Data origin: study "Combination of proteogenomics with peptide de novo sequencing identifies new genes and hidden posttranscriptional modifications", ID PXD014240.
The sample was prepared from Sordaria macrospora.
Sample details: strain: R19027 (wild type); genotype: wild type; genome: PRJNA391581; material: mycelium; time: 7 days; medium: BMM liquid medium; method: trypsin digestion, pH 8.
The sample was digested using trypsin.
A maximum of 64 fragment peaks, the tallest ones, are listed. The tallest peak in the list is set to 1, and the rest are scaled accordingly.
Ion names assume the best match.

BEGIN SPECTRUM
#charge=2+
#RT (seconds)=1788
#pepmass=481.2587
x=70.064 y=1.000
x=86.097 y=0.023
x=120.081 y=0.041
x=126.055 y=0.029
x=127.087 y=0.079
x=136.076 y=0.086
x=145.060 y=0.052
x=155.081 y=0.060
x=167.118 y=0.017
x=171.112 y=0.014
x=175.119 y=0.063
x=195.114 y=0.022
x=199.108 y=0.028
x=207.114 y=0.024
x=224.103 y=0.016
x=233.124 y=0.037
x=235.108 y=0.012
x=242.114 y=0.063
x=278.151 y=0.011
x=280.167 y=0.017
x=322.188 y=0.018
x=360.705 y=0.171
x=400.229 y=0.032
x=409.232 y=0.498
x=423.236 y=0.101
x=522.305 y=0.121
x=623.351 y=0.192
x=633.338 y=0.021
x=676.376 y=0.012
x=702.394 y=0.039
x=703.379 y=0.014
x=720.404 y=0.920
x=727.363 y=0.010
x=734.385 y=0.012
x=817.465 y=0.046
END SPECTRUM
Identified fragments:
ion	m/z
y1 +R	175.12
y2 +F	322.19
y3 +T	423.24
y4 +V	522.31
y5 +T	623.35
y6 +P	720.40
y6 2+	360.71
y7 2+ +P	409.23
b2 +SG	145.06
b3 +P	242.11
y6-H2O	702.39
y6-NH3	703.38
y7-H2O 2+	400.23
b3-H2O	224.10
int. GP-CO	127.09
int. GP	155.08
int. PP-CO	167.12
int. PT-CO	171.11
int. PP	195.11
int. PT	199.11
immonium P	70.06
immonium F	120.08
What it could be:
* SGPPTVTFR (confidence 99%)
PTMs: none | Precursor error: -0.0 ppm | Explained intensity: 91% | Bonds covered: 7 of 8 | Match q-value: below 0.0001 | Species: Sordaria macrospora | Termini: one end was not made by the enzyme